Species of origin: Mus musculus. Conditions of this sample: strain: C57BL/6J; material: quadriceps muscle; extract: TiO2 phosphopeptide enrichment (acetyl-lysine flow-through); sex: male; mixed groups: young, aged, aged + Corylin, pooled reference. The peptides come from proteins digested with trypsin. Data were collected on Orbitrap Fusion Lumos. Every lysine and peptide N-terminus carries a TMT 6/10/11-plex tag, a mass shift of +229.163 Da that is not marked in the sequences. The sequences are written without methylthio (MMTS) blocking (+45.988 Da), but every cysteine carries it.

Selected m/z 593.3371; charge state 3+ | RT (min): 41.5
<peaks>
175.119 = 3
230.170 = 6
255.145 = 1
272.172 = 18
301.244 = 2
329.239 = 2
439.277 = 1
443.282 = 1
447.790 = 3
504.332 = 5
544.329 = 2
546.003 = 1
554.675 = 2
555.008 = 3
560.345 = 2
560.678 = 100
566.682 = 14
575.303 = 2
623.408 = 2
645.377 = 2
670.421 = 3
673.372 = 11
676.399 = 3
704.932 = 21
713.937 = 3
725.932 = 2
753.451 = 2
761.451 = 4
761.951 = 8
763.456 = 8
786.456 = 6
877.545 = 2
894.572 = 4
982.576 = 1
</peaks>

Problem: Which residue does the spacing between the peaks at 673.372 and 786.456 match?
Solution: The gap amounts to 113.084; the matching residue is leucine or isoleucine (L/I) at residue mass 113.084.

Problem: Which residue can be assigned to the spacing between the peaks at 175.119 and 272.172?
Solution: The interval measures 97.053 and matches proline (P), residue mass 97.053.

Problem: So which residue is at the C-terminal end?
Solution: Arginine, symbol R.

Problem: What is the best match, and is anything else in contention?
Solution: VNTELPVKS[Phospho]PR - secure

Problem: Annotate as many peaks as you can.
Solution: y1 175.119; tag ion 230.170; y2-NH3 255.145; y2 272.172; a1 301.244; b1 329.239; b2 443.282; y6-H3PO4++ 447.790; y7-H3PO4++ 504.332; b3 544.329; precursor-H3PO4+++ 560.678; a4 645.377; b8++ 670.421; b4 673.372; y10-H3PO4++ 676.399; b9-H3PO4++ 704.932; b10-H3PO4++ 753.451; b5 786.456; y6-H3PO4 894.572; b7 982.576

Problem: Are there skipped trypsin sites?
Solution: The chain stayed uncut after K8, which makes 1.

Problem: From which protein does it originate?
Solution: Myomesin-1 (Myom1, Q62234), residues 666 to 676.

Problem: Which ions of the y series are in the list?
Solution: y1 and y2.

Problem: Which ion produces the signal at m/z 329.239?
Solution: At m/z 329.239 the ion is b1, which denotes the first residue (V), charge 1+.